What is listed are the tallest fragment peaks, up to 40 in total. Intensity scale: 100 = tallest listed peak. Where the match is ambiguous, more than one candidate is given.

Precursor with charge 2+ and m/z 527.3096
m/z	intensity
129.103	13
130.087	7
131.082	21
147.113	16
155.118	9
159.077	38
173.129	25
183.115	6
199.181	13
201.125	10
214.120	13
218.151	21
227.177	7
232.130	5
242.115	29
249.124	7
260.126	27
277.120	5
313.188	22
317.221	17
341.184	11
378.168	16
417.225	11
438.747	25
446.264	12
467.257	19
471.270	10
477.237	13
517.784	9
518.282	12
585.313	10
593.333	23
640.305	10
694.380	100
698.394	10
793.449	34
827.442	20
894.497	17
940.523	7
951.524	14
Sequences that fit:
- ILEINPQAR | 0.90
Mods: none | Formula: C46H80N14O14 | Error: +6.5 ppm | Explained intensity: 11% | Protein match: Dinucleotide-utilizing enzyme possibly involved in molybdopterin or thiamin biosynthesis (DEACI_2556, A0A8S0XC64) | Protein positions: 85-93
Peak identities:
a2	199.181
b2	227.177
y4	471.270
y5	585.313
y6	698.394
y7	827.442
y8	940.523
Likely also present: TGTVTFEVAK, 2+, precursor 526.79. Ions: y1 147.113, b2 159.077, y2 218.151, b3 260.126, y3 317.221, y4 446.264, y5 593.333, y6 694.380, y7 793.449, y8 894.497, y9 951.524

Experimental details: Species: Acididesulfobacillus acetoxydans. Sample conditions: strain: DSM 29876; material: cells; medium: anoxic basal medium with glycerol and yeast extract; time: mid-exponential phase; treatment: nitrate as electron acceptor (20 mM nitrate). Protease used: trypsin. The peptide ions were fragmented by HCD; the mass spectrometer was Orbitrap Exploris 480.